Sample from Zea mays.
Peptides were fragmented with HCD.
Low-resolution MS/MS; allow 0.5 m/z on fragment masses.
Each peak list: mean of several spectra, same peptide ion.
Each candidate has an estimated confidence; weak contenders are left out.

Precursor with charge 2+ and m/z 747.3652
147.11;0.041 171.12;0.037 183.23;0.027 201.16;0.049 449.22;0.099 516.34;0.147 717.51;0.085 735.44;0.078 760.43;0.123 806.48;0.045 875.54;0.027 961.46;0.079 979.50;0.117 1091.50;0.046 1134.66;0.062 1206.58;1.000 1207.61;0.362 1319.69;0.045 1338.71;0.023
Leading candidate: RYEGLDEDIDLR (0.99)
Formula: C63H100N18O24
Theoretical neutral mass: 1492.7158 Da
Backbone bonds with an ion: 6 of 11
Assignments: 516.34 y4, 760.43 y6, 875.54 y7, 449.22 b3, 1091.50 b9, 1206.58 b10, 717.51 b6-NH3, 961.46 b8-NH3, 1207.61 b10 isotope